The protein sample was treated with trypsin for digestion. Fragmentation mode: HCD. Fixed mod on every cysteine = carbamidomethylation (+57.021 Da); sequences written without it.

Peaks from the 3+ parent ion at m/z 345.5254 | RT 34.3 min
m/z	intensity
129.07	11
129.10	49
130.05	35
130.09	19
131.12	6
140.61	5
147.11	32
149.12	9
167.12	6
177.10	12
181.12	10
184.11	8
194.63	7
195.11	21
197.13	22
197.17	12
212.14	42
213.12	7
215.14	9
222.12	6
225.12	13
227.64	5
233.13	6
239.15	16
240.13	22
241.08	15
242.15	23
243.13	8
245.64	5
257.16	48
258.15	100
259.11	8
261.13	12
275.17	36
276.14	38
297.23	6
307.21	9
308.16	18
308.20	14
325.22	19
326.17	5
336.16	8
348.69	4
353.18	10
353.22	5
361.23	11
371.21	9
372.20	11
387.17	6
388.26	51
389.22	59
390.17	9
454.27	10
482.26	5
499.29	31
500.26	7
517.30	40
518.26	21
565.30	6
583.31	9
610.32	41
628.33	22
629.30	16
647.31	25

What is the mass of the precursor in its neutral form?
The neutral mass is 1033.554 Da, from (m/z − 1.00728) × 3.

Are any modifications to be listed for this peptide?
Yes. On the peptide: oxidation on M2.

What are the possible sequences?
- KM[Oxidation]LEEIQK | 99%

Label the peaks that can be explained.
y2-NH3 = 258.15, b3 = 389.22, y3 = 388.26, y1-H2O = 129.10, y2-H2O = 257.16, b2-CH4SO = 212.14, y4 = 517.30, b2 = 276.14, y2 = 275.17, y1 = 147.11, y4-H2O = 499.29, b5 = 647.31, internal-IQ = 242.15, y5-H2O = 628.33, b3 2+ = 195.11, b3-CH4SO = 325.22, y1-NH3 = 130.09, b5-H2O = 629.30, internal-LE-H2O = 225.12, internal-M[Oxidation]L = 261.13, a3 = 361.23, b3-NH3 = 372.20, b4-CH4SO = 454.27, b3-H2O = 371.21, internal-LE-CO = 215.14, b5-CH4SO = 583.31, internal-M[Oxidation]LE = 390.17, internal-LE = 243.13, b2-NH3 = 259.11, y3 2+ = 194.63, internal-M[Oxidation]L-CO = 233.13

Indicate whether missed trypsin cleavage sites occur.
Cleavage did not occur after K1; the total is 1.

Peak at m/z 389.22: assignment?
The signal at m/z 389.22 is annotated b3: the first 3 residues (KML), charge 1+.

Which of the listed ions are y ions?
y1, y2, y3 and y4.